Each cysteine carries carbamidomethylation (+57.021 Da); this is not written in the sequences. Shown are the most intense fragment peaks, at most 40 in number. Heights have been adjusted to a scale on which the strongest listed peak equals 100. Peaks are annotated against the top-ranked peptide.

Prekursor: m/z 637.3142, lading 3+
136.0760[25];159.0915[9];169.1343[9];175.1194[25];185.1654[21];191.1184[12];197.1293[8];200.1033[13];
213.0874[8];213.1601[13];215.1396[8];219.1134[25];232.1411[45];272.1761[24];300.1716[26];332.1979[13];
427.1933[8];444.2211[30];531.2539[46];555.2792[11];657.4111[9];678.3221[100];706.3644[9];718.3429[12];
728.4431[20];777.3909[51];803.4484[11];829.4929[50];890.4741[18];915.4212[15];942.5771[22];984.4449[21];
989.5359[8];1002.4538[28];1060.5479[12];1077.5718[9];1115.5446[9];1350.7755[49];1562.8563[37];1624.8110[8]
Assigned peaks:
| m/z | ion |
|---|---|
| 175.1194 | y1 |
| 232.1411 | y2 |
| 444.2211 | y4 |
| 531.2539 | y5 |
| 678.3221 | y6 |
| 777.3909 | y7 |
| 890.4741 | y8 |
| 555.2792 | b6 |
| 718.3429 | b7 |
| 427.1933 | y4-NH3 |
| 1060.5479 | y10-H2O |
| 915.4212 | b9-H2O |
| 1002.4538 | b10-H2O |
| 1115.5446 | b11-H2O |
| 185.1654 | int(LV-CO) |
| 197.1293 | int(TL-H2O) |
| 213.0874 | int(PD) |
| 213.1601 | int(LV) |
| 215.1396 | int(TL) |
| 136.0760 | Y immonium |
Interpretation: APDGTLYNTSLVFSPDGR, probability 99%
Chemical formula: C84H128N22O29; Calculated mass: 1908.9218 Da; Matched intensity: 56%; Backbone bonds with an ion: 9 of 17; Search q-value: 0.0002; Order not fixed by the main ion series: A1-L6, N8-S10, P15-D16

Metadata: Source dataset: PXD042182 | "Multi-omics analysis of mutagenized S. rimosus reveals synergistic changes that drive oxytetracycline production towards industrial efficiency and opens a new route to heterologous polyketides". The sample under study is from Streptomyces rimosus subsp. rimosus. Experimental condition: material: cells. Proteins were subjected to digestion with trypsin. Instrument of acquisition: Q Exactive HF. Fragment peaks have been charge-reduced to 1+ wherever their charge could be determined.